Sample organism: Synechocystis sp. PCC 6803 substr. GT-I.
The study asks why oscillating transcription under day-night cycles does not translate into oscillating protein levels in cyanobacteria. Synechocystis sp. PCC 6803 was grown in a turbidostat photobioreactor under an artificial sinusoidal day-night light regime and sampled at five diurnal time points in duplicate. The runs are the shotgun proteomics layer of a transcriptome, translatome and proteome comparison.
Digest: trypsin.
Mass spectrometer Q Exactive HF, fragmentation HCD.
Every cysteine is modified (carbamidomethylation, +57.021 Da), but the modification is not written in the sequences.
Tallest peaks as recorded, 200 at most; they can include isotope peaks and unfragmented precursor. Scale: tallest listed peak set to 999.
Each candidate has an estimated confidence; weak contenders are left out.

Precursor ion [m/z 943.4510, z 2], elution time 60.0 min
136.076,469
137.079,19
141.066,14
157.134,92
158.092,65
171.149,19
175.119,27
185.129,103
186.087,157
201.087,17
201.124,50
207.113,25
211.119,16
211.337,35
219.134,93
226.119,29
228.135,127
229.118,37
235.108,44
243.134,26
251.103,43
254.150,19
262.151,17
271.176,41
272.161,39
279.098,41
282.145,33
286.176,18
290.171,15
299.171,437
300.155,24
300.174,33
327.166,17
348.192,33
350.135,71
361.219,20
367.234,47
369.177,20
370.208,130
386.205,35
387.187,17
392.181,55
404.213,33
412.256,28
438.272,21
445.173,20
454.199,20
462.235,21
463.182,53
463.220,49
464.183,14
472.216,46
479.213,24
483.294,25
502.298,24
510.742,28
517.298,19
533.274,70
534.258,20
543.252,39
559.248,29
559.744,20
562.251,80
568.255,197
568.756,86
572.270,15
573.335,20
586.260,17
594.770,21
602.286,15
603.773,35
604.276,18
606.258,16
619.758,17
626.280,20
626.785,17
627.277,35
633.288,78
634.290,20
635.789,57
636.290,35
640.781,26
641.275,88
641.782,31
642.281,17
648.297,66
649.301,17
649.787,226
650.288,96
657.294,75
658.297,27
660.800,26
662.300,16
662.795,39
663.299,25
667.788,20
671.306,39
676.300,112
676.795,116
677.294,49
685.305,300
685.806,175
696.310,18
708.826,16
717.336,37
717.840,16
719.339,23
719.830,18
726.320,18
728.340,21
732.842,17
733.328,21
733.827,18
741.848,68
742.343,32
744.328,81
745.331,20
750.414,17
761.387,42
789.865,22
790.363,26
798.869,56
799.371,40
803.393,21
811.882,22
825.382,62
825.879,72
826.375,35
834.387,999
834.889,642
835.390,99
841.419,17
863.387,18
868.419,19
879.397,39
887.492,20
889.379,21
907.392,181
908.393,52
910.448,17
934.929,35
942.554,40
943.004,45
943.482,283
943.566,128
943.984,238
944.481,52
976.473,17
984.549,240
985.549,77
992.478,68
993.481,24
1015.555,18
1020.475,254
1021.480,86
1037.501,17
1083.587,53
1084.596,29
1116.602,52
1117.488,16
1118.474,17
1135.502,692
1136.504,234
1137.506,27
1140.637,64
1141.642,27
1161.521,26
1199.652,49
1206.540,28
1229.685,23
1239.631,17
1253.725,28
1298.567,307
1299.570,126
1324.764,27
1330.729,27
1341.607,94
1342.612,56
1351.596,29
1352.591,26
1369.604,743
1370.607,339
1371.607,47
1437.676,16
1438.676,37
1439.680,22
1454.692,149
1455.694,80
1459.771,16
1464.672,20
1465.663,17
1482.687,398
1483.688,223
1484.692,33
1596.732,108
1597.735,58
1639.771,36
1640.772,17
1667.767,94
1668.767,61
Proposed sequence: ARDEANSYLDYAINALS
Estimated probability: 99%
PTMs: none; Formula: C81H124N22O30; Cleavages seen: 12 of 16; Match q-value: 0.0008; Source protein: C-phycocyanin alpha subunit (cpcA, Q54715); Cleavage: one end was not made by the enzyme; Residues the ladder does not order: A1-E4, L16-S17
Ion assignments: 834.387 b15^2 | 1369.604 b12 | 1135.502 b10 | 834.889 b15^2 M+1 | 136.076 imm(Y) | 299.171 int AIN | 1482.687 b13 | 1370.607 b12 M+1 | 1298.567 b11 | 685.305 b12^2 | 1020.475 b9 | 1136.504 b10 M+1 | 649.787 b11^2 | 1483.688 b13 M+1 | 568.255 b10^2 | 907.392 b8 | 685.806 b12^2 M+1 | 186.087 int AN | 1454.692 a13 | 370.208 int AINA | 228.135 int IN | 1299.570 b11 M+1 | 676.795 b12-17^2 | 676.300 b12-18^2 | 1596.732 b14 | 185.129 int AI | 835.390 b15^2 M+2 | 650.288 b11^2 M+1 | 1341.607 a12 | 1667.767 b15 | 219.134 y2 | 157.134 int AI-28 | 641.275 b11-17^2 | 568.756 b10^2 M+1 | 1021.480 b9 M+1 | 744.328 b7 | 1455.694 a13 M+1 | 657.294 b6 | 825.879 b15-17^2 | 350.135 int DYA | 741.848 b13^2 | 992.478 a9 | 158.092 int AN-28 | 825.382 b15-18^2 | 1668.767 b15 M+1 | 1597.735 b14 M+1 | 1342.612 a12 M+1 | 798.869 b14^2 | 392.181 int YLD | 908.393 b8 M+1 | 201.124 y2-18 | 463.220 int LDYA | 677.294 b12-17^2 M+1 | 1371.607 b12 M+2 | 472.216 b4 | 235.108 int YA | 251.103 int SY | 279.098 int DY | 799.371 b14^2 M+1 | 879.397 a8 | 543.252 b5 | 272.161 y3-18 | 229.118 int LD | 1639.771 a15 | 386.205 y4-18 | 826.375 b15-17^2 M+1 | 934.929 precursor-17^2 | 1484.692 b13 M+2 | 404.213 y4 | 348.192 int YAI | 300.174 int AIN M+1 | 641.782 b11-17^2 M+1 | 559.248 b10-18^2 | 1351.596 b12-18 | 412.256 int INAL | 510.742 b9^2 | 658.297 b6 M+1 | 1137.506 b10 M+2 | 1352.591 b12-18 M+1 | 790.363 b14-17^2 | 640.781 b11-18^2 | 207.113 int YA-28 | 993.481 a9 M+1 | 479.213 int SYLD | 789.865 b14-18^2 | 733.328 b13-17^2 | 889.379 b8-18 | 462.235 int YAIN | 454.199 b8^2 | 1464.672 b13-18 | 745.331 b7 M+1 | 517.298 y5 | 137.079 imm(Y) M+1 | 733.827 b13-17^2 M+1 | 726.320 b7-18 | 201.087 int EA | 387.187 y4-17 | 732.842 b13-18^2 | 1118.474 b10-17 | 642.281 b11-17^2 M+2 | 1640.772 a15 M+1 | 211.119 b2-17 | 1117.488 b10-18 | 290.171 y3